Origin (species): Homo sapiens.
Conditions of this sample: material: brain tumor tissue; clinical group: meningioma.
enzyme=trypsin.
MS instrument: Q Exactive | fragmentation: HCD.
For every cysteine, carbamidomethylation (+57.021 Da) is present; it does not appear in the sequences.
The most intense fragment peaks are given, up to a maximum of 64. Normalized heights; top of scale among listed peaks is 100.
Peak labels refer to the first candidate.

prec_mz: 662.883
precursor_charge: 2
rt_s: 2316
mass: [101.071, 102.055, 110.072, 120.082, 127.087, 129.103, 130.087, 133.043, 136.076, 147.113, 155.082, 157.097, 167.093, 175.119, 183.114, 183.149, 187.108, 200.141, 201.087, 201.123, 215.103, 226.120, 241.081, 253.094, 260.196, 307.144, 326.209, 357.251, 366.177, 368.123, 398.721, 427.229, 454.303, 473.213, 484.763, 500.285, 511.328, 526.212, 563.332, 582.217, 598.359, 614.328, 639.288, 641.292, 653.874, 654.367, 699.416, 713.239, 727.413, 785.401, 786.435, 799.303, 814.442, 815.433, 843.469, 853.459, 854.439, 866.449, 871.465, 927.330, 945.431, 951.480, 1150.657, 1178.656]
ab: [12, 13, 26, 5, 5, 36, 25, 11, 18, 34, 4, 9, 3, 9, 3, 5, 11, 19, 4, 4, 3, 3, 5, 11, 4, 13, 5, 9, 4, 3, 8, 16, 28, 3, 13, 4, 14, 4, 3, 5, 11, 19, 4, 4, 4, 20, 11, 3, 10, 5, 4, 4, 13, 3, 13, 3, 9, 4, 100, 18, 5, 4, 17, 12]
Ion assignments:
imm(E) 102.055
int GP-CO 127.087
y1-H2O 129.103
y1-NH3 130.087
y1 147.113
int GP 155.082
int IS-H2O 183.114
int IS 201.123
y2 260.196
y3 357.251
b7-H2O++ 398.721
b8-H2O++ 427.229
y4 454.303
b9++ 484.763
b4 500.285
y5 511.328
y6 598.359
b5 614.328
prec-H2O++ 653.874
prec-NH3++ 654.367
a6 699.416
b6 727.413
b7 814.442
a8 843.469
b8-H2O 853.459
b8-NH3 854.439
b8 871.465
y11-H2O 1150.657
b11 1178.656
Proposed peptides:
* RETLNISGPPLK (0.99)
PTMs: none; Elemental formula: C58H101N17O18; Protein: Cytosol aminopeptidase (LAP3, P28838); Residues: 68-79; Species: Homo sapiens; Observed mass: 1323.751 Da; Peptide ends: one end was not made by the enzyme; Order not fixed by the main ion series: R1-L4